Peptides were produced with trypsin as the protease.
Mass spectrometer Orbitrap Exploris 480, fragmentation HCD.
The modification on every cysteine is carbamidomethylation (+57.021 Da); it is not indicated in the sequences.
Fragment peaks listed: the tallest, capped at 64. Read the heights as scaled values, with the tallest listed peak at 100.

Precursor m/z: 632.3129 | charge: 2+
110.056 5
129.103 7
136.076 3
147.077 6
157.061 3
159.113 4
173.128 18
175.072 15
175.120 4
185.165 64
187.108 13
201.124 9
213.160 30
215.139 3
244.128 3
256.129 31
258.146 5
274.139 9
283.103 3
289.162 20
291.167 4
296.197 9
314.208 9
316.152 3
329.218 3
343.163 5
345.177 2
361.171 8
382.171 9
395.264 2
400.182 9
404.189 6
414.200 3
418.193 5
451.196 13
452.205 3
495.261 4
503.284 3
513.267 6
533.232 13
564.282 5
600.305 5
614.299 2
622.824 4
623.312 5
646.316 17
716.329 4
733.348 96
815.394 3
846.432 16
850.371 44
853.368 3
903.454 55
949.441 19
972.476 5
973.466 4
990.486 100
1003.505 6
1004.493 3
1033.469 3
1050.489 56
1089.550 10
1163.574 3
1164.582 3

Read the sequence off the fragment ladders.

The precursor m/z of 632.3129 at charge 2+ translates to a neutral mass of 1262.611 Da.

y ions, from the C-terminus, starting at water plus a proton (19.018):
y1 175.120: +156.102 = R
y2 289.162: +114.042 = N
y3 404.189: +115.027 = D
y4 533.232: +129.043 = E
y5 646.316: +113.084 = L/I
y6 733.348: +87.032 = S
y7 846.432: +113.084 = L/I
y8 903.454: +57.022 = G
y9 990.486: +87.032 = S
y10 1089.550: +99.064 = V
The whole peptide (MH+) lies 174.07 above the last y ion, matching a mass that would fit S + S

b series (read from the N-terminus; start 1.007, a proton):
b2 175.072: +174.065 = a mass that would fit S + S
b3 274.139: +99.067 = V
b4 361.171: +87.032 = S
b5 418.193: +57.022 = G

These steps get as far as (174.065 Da)VSGLSLEDNR, leaving the gaps open. Any L could be I.

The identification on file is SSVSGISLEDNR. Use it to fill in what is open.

- SS: calculated 174.064, observed 174.065
Calculated mass 1262.610 Da; observed 1262.611 Da.

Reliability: firm
Annotation:
* 147.077 = a2
* 157.061 = b2-H2O
* 159.113 = int SV-CO
* 173.128 = int IS-CO
* 175.072 = b2
* 175.120 = y1
* 187.108 = int SV
* 201.124 = int IS
* 244.128 = int VSG
* 256.129 = b3-H2O
* 258.146 = int SGI
* 274.139 = b3
* 289.162 = y2
* 296.197 = int ISL-H2O
* 314.208 = int ISL
* 343.163 = b4-H2O
* 345.177 = int SGIS
* 361.171 = b4
* 400.182 = b5-H2O
* 404.189 = y3
* 418.193 = b5
* 513.267 = b6-H2O
* 533.232 = y4
* 623.312 = parent-H2O^2
* 646.316 = y5
* 733.348 = y6
* 846.432 = y7
* 903.454 = y8
* 972.476 = y9-H2O
* 973.466 = y9-NH3
* 990.486 = y9
* 1089.550 = y10